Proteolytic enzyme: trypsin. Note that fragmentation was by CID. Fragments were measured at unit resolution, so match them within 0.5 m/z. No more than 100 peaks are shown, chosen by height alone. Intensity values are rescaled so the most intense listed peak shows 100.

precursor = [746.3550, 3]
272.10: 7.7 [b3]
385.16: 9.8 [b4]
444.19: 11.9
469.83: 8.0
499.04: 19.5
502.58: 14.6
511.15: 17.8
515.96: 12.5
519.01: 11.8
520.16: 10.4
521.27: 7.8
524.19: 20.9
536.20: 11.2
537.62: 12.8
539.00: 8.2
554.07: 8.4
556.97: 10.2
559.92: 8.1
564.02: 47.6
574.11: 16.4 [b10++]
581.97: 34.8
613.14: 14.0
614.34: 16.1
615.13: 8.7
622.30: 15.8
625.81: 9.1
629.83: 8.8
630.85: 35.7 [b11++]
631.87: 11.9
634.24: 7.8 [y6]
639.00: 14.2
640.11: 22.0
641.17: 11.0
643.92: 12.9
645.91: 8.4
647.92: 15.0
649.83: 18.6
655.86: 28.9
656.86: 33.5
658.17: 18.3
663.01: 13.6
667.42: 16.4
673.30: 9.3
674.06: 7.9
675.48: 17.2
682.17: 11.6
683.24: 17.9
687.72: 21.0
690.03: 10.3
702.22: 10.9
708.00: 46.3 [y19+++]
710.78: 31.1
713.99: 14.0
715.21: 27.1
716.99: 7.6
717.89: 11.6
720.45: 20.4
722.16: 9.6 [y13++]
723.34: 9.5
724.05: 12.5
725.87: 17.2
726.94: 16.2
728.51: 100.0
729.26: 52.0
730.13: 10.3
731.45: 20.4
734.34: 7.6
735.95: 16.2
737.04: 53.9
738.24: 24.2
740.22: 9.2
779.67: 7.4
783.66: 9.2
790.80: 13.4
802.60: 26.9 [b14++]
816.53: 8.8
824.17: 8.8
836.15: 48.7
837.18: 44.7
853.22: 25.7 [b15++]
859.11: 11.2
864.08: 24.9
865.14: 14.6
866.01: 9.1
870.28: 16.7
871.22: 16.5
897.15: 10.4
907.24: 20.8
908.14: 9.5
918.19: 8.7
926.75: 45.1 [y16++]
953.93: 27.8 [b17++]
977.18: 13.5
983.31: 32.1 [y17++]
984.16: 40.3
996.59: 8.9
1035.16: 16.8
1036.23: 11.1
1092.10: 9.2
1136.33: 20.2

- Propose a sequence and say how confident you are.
  DGVLIC[Carbamidomethyl]HHDVNLDDTSDIAK (0.99)

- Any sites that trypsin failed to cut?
  Missed cleavages: none.